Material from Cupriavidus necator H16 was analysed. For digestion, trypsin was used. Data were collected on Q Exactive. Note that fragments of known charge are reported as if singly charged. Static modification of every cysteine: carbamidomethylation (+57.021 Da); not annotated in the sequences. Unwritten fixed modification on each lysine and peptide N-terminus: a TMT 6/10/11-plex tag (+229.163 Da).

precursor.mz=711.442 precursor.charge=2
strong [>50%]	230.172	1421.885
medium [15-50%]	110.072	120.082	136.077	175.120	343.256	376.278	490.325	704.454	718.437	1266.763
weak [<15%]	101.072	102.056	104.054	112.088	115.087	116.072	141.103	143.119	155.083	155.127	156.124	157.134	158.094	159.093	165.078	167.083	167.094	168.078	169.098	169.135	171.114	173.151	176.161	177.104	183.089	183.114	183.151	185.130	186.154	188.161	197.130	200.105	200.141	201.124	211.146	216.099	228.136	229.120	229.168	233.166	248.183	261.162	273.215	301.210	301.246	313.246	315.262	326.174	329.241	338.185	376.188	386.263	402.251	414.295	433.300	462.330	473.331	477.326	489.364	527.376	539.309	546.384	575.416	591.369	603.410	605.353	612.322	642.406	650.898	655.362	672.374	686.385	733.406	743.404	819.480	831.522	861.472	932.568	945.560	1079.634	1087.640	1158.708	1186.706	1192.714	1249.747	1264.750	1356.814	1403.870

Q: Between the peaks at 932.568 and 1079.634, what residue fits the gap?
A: Peak-to-peak difference 147.066; matches phenylalanine (F), residue mass 147.068.

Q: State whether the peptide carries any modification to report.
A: No modification to report.

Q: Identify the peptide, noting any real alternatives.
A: LFIDINTK, very strong

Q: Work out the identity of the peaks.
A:
F immonium: 120.082
intact tag: 230.172
a1: 315.262
b1: 343.256
internal-FID: 376.188
y1: 376.278
a2: 462.330
y2: 477.326
b2: 490.325
a3: 575.416
y3: 591.369
b3: 603.410
y4: 704.454
b4: 718.437
y5: 819.480
b5: 831.522
y6: 932.568
b6: 945.560
y7: 1079.634
precursor: 1421.885

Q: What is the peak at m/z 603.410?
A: The annotation at m/z 603.410 is b3, which stands for the first 3 residues (LFI), charge 1+.

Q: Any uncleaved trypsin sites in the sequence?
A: The peptide contains none.

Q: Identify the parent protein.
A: DGQHR domain-containing protein (H16_A3233, Q0K6R3), residues 161 to 168.

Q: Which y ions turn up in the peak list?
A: y1, y2, y3, y4, y5, y6 and y7.